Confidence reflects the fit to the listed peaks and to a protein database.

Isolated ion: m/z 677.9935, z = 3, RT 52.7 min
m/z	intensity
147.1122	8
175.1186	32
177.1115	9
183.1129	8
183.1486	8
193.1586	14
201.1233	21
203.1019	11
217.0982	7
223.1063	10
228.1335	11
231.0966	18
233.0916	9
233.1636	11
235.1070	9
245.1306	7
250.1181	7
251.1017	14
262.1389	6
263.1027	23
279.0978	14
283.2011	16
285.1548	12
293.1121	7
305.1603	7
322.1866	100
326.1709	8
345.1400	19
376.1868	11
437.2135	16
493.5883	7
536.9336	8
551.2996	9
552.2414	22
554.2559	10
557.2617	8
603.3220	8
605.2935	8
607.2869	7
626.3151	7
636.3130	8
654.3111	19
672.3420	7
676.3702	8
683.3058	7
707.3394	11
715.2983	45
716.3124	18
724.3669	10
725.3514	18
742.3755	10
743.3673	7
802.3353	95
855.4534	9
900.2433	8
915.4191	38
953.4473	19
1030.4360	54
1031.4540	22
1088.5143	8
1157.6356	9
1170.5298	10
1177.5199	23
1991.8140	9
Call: TENLGGVALFDLSYDDFR, probability 99%
Modifications: none
Theoretical neutral mass: 2030.9585 Da
Intensity explained: 69%
Backbone bonds with an ion: 12 of 17
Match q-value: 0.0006
Protein: Imaginal disk growth factor 6 (Idgf6, Q23997)
Measured neutral mass: 2030.959 Da
Residues the ladder does not order: T1-E2, L4-A8
Marked peaks: 175.1186 -> y_1 | 183.1129 -> int LS-18 | 201.1233 -> int LS | 203.1019 -> a_2 | 223.1063 -> int SY-28 | 228.1335 -> int NL | 231.0966 -> b_2 | 233.0916 -> int SY-18 | 235.1070 -> int FD-28 | 251.1017 -> int SY | 263.1027 -> int FD | 279.0978 -> int YD | 285.1548 -> int NLG | 305.1603 -> y_2-17 | 322.1866 -> y_2 | 345.1400 -> b_3 | 376.1868 -> int LFD | 437.2135 -> y_3 | 552.2414 -> y_4 | 554.2559 -> b_6-18 | 654.3111 -> b_7-17 | 715.2983 -> y_5 | 724.3669 -> b_8-18 | 725.3514 -> b_8-17 | 742.3755 -> b_8 | 802.3353 -> y_6 | 855.4534 -> b_9 | 915.4191 -> y_7 | 1030.4360 -> y_8 | 1177.5199 -> y_9

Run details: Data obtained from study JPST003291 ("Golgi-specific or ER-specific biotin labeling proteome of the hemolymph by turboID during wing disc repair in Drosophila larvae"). This sample is of Drosophila melanogaster origin. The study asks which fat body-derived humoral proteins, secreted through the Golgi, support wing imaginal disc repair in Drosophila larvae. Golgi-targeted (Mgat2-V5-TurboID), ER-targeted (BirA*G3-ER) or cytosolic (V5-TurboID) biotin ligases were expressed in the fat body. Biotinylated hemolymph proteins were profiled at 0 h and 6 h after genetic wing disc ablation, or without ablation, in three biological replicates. Experimental condition: material: larval hemolymph; genotype: fat body Mgat2-V5-TurboID (Golgi-targeted); treatment: wing disc ablation. Protein cleavage by trypsin. Fragmentation: HCD; instrument: Q Exactive.